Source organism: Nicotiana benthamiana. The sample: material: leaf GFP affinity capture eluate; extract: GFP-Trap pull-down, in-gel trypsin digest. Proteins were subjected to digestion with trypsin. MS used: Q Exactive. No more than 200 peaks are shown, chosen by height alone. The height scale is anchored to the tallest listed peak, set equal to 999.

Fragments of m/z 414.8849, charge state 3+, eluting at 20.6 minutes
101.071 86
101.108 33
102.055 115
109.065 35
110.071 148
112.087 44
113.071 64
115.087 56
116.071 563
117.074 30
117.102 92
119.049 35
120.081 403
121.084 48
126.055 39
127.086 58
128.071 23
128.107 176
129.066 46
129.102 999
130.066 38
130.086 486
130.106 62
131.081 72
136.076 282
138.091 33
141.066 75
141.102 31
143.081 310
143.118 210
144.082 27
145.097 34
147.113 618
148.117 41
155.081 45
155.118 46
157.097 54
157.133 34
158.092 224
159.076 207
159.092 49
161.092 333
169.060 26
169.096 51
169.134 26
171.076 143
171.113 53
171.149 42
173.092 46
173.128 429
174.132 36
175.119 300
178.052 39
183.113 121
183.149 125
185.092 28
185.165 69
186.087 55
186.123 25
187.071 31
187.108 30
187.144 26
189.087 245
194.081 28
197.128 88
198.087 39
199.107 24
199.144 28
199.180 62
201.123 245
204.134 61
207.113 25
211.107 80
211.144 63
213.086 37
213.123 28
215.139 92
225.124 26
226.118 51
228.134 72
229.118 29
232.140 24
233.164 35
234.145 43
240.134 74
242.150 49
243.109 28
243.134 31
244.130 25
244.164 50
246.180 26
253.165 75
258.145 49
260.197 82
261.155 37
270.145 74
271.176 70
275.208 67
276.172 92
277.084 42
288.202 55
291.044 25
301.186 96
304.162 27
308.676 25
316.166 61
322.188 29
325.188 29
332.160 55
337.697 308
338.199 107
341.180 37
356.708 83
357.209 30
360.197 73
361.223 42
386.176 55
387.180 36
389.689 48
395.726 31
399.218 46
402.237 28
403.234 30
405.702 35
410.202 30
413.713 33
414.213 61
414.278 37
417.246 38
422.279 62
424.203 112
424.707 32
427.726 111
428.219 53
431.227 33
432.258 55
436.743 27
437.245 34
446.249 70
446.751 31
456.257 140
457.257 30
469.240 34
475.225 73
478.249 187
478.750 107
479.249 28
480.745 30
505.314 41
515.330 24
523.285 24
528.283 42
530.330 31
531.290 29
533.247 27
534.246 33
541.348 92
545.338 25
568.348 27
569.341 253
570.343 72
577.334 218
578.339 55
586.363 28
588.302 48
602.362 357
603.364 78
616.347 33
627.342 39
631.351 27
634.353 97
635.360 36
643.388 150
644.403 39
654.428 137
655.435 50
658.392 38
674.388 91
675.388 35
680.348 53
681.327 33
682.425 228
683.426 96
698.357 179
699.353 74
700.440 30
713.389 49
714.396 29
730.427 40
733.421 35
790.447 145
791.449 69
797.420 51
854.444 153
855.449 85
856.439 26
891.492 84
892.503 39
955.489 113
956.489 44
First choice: STVTGVEM(ox)FKK, high
Chemical formula: C54H91N13O18S | Monoisotopic mass: 1241.6326 Da | Mass error: +0.2 ppm | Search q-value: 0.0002
Matched peaks:
101.108 → K immonium
102.055 → E immonium
120.081 → F immonium
121.084 → F immonium M+1
129.102 → y1-H2O
130.086 → y1-NH3
130.106 → y1-H2O M+1
147.113 → y1
148.117 → y1 M+1
161.092 → a2
171.076 → b2-H2O
189.087 → b2
240.134 → internal VTG-H2O
258.145 → internal VTG
270.145 → b3-H2O
275.208 → y2
395.726 → y7-CH4SO++
399.218 → y6++
422.279 → y3
427.726 → y7++
428.219 → b5-H2O
446.249 → y8-CH4SO++
446.751 → y8-CH4SO++ M+1
469.240 → y8-H2O++
478.249 → y8++
478.750 → y8++ M+1
479.249 → y8++ M+2
505.314 → y4-CH4SO
634.353 → y5-CH4SO
635.360 → y5-CH4SO M+1
680.348 → y5-H2O
681.327 → y5-NH3
698.357 → y5
733.421 → y6-CH4SO
790.447 → y7-CH4SO
791.449 → y7-CH4SO M+1
797.420 → y6
854.444 → y7
855.449 → y7 M+1
891.492 → y8-CH4SO
892.503 → y8-CH4SO M+1
955.489 → y8
956.489 → y8 M+1